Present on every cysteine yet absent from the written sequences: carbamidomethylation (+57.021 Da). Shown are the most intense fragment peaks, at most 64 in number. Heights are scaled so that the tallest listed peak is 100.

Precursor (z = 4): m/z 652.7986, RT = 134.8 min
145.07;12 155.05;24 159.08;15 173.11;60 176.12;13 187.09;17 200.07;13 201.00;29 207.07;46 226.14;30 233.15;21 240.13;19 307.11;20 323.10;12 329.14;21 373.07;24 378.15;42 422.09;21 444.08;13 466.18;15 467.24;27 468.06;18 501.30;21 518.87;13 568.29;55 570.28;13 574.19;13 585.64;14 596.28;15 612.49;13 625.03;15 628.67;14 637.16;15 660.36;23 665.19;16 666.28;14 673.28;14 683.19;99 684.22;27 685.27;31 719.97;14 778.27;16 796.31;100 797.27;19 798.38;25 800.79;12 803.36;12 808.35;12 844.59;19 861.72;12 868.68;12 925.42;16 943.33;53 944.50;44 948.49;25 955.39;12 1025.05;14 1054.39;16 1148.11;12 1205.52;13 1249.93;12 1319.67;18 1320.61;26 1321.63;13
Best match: ATAEQLKTVM[+15.9949]DDFAQFLDTCCK
Probability: 99%
Mods: oxidation on M10
Elemental formula: C110H174N28O39S3
Precursor mass error: -0.1 ppm
Intensity explained: 46%
Backbone bonds with an ion: 10 of 21
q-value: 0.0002
Protein match: Albumin (Alb, P07724)
Position in protein: 563-584
Organism: Mus musculus
What each peak is: 307.11 = y2; 467.24 = y3; 568.29 = y4; 683.19 = y5; 796.31 = y6; 943.33 = y7; 173.11 = b2; 373.07 = b4; 501.30 = b5; 1319.67 = b12; 660.36 = b12(2+); 665.19 = y5-18; 778.27 = y6-18; 155.05 = b2-18; 226.14 = b3-18; 596.28 = b6-18; 145.07 = a2; 1054.39 = y17(2+) or y8-17; 684.22 = y5 iso1; 797.27 = y6 iso1

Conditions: Species: Mus musculus. The digest was prepared with trypsin. Low-resolution MS/MS; allow 0.5 m/z on fragment masses.